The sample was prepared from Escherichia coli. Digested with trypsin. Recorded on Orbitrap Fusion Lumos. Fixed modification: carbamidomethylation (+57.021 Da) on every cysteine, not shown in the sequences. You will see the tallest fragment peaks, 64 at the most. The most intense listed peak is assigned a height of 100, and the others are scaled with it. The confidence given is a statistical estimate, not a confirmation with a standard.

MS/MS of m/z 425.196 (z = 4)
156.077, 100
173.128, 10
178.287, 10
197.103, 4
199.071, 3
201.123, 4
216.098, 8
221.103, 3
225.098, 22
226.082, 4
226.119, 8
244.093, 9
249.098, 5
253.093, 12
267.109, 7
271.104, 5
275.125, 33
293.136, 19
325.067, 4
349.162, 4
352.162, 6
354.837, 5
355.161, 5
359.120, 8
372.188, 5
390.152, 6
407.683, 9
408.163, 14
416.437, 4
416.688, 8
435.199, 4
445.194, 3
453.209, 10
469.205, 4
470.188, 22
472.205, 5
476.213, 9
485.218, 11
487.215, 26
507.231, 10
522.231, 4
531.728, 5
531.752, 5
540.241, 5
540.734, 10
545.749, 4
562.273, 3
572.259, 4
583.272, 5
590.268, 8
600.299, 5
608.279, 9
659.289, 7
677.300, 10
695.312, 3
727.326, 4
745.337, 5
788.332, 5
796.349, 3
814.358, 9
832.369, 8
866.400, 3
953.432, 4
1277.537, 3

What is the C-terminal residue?
H (histidine).

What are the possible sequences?
KNEDIEHSHTVDHH, probability 99%

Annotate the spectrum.
y1+ 156.077
TV-CO internal 173.128
HS-CO internal 197.103
TV internal 201.123
NE-CO internal 216.098
HS internal 225.098
NE-H2O internal 226.082
b2-NH3+ 226.119
NE internal 244.093
EH-H2O internal 249.098
DH internal 253.093
EH internal 267.109
y2-H2O+ 275.125
y2+ 293.136
VDH internal 352.162
b3-NH3+ 355.161
NED internal 359.120
b3+ 372.188
y3-H2O+ 390.152
y7-H2O++ 407.683
y3+ 408.163
y7++ 416.688
HTVD internal 453.209
b4-H2O+ 469.205
b4-NH3+ 470.188
NEDI internal 472.205
y8-H2O++ 476.213
y8++ 485.218
b4+ 487.215
y4+ 507.231
y9-H2O++ 540.734
b9++ 545.749
b5-NH3+ 583.272
y5-H2O+ 590.268
b5+ 600.299
y5+ 608.279
y6-H2O+ 727.326
y6+ 745.337
y7-H2O+ 814.358
y7+ 832.369
b7+ 866.400
b8+ 953.432

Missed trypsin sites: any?
The sequence shows 1: after K1.

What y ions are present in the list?
y1, y2, y3, y4, y5, y6, y7 and y8.

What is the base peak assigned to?
m/z 156.077: y1+, the last residue (H), charge 1+.

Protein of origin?
Multidrug efflux pump subunit AcrB (acrB, P31224), residues 1036 to 1049.